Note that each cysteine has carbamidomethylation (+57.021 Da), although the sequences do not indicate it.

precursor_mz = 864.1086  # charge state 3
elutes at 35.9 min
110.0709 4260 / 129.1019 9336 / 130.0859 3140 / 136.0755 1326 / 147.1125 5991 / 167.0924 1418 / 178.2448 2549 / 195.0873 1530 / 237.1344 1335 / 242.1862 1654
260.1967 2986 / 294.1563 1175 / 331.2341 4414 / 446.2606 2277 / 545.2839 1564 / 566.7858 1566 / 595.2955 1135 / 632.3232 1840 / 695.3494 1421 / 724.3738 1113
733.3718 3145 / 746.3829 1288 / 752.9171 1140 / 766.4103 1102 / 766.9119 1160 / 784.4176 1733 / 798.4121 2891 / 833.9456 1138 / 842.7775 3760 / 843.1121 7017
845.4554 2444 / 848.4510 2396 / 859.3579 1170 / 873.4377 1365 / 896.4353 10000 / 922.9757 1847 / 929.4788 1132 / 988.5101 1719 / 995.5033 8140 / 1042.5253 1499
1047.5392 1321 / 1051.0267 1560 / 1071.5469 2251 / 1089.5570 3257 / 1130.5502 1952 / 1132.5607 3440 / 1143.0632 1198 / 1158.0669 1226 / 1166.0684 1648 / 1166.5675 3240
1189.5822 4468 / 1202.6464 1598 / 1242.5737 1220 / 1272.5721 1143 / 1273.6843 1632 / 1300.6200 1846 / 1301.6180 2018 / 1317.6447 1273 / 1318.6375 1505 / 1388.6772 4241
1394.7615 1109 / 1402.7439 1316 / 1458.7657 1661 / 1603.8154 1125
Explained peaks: 110.0709 [H immonium], 129.1019 [y1-H2O], 130.0859 [y1-NH3], 136.0755 [Y immonium], 147.1125 [y1], 167.0924 [int GH-CO], 195.0873 [int GH], 237.1344 [int HV], 242.1862 [b2], 260.1967 [y2], 294.1563 [int GHV], 331.2341 [y3], 446.2606 [y4], 545.2839 [b9++], 566.7858 [y10++], 595.2955 [y11++], 632.3232 [y6], 733.3718 [y7], 746.3829 [b6], 798.4121 [b14++], 842.7775 [precursor-CH4SO+++], 843.1121 [precursor-CH4SO+++ isotope], 845.4554 [b7], 873.4377 [y16++], 896.4353 [y8], 922.9757 [y17++], 929.4788 [b16++], 988.5101 [b8], 995.5033 [y9], 1042.5253 [y19-NH3++], 1051.0267 [y19++], 1071.5469 [b9-H2O], 1089.5570 [b9], 1130.5502 [b20++], 1132.5607 [y10], 1166.0684 [b21++], 1166.5675 [y21-NH3++], 1189.5822 [y11], 1202.6464 [b10], 1273.6843 [b11], 1300.6200 [y12-NH3], 1301.6180 [y12-NH3 isotope], 1317.6447 [y12], 1318.6375 [y12 isotope], 1388.6772 [y13], 1394.7615 [b13-CH4SO], 1458.7657 [b13]
Rank 1: KLTM(+15.99)QQVE(+14.02)TIAQGHVYTGEDALK [high, 90%]
Mods: oxidation on M4 and methylation on E8
Elemental formula: C112H184N30O38S
Share of listed intensity explained: 85%
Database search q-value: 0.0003
Measured neutral mass: 2589.304 Da
Order not fixed by the main ion series: K1-L2, T3-M4, G18-E19

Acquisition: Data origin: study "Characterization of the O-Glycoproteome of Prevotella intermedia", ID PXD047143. The biological source of the sample is Prevotella intermedia ATCC 25611 = DSM 20706. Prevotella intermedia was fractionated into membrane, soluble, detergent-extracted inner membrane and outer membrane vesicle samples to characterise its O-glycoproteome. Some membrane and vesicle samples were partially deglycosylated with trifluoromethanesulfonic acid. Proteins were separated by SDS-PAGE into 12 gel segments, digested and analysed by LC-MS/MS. Peptides were produced with trypsin as the protease. What were the spectra measured on? Orbitrap Fusion Lumos.